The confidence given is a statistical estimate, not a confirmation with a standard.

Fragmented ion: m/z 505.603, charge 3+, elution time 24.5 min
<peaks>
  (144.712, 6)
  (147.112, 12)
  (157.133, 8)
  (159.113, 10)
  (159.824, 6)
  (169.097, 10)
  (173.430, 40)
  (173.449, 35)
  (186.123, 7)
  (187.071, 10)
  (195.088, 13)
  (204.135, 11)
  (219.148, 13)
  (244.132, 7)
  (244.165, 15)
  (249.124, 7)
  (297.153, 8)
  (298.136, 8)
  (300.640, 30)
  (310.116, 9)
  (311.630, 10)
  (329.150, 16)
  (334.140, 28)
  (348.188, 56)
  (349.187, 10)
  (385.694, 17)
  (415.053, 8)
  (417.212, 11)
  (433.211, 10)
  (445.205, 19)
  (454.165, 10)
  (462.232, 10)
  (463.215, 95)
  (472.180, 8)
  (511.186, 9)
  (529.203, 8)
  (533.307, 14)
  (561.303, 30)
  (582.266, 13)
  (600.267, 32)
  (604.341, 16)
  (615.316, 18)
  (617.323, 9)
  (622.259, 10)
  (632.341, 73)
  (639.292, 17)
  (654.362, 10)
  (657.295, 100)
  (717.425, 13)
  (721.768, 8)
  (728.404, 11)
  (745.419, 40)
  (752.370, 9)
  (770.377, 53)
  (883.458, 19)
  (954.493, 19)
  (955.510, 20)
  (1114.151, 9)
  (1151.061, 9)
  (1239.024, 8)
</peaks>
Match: KGEFVAIIGHN(deam)GSGK
Estimated probability: 0.99
Molecular formula: C67H107N19O21
Backbone bonds with an ion: 11 of 14
Protein match: Energy-coupling factor transporter ATP-binding protein EcfA1 (ecfA1, Q18CJ0)
Protein positions: 33-47
Protein's organism: Clostridioides difficile
Labelled peaks:
mz,ion
147.112,y1
204.135,y2
348.188,y4
463.215,y5
600.267,y6
300.640,y6++
657.295,y7
329.150,y7++
770.377,y8
385.694,y8++
883.458,y9
954.493,y10
186.123,b2
462.232,b4
561.303,b5
632.341,b6
745.419,b7
582.266,y6-H2O
639.292,y7-H2O
752.370,y8-H2O
169.097,b2-NH3
297.153,b3-H2O
298.136,b3-NH3
445.205,b4-NH3
615.316,b6-NH3
728.404,b7-NH3
533.307,a5
604.341,a6
717.425,a7
187.071,internal GE
195.088,internal GH
310.116,internal GHN(deam)
334.140,internal GEF

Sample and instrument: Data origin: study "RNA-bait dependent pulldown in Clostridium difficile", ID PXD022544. Source species: Clostridioides difficile 630. Sample conditions: strain: 630; material: cell lysate; extract: RNA-bait pull-down eluate (streptavidin beads). Protease for the digest: trypsin. Fragmentation by HCD; spectra measured on Orbitrap Fusion.